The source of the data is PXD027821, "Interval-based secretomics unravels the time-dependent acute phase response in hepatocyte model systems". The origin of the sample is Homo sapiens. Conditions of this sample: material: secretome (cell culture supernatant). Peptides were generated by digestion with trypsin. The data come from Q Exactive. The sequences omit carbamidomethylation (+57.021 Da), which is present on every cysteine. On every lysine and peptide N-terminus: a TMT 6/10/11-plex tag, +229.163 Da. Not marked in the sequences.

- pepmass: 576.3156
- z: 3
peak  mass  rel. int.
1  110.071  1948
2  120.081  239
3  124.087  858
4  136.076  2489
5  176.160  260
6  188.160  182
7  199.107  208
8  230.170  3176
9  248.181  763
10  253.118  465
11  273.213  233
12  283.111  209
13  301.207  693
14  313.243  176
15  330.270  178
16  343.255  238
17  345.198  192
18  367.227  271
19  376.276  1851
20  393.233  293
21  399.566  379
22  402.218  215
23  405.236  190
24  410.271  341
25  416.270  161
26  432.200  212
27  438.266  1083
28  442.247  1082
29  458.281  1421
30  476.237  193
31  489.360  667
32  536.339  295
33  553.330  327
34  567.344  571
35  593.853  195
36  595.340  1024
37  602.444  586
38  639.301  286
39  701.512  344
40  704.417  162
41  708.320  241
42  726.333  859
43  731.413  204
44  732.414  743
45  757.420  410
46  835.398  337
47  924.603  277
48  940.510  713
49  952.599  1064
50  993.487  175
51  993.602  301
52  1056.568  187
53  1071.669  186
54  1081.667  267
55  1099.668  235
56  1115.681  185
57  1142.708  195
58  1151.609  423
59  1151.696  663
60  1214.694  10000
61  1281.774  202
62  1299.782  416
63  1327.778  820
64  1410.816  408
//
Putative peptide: LDHKFDLM[Oxidation]YA (high)
PTMs: oxidation on M8 | Molecular formula: C74[13C]8H125N15[15N]2O21S | Error: +4.9 ppm | Explained intensity: 57% | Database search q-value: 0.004 | Observed mass: 1725.925 Da | Cleavage: one end was not made by the enzyme | Order not fixed by the main ion series: Y9-A10
Peaks accounted for: imm. H (110.071), imm. F (120.081), imm. Y (136.076), tag ion (230.170), y2 (253.118), b1 (343.255), b2 (458.281), a3 (567.344), b3 (595.340), internal DHKF (757.420), a4 (924.603), b4 (952.599), a5 (1071.669), b5 (1099.668), b6 (1214.694), a7 (1299.782), b7 (1327.778), b8-CH4SO (1410.816)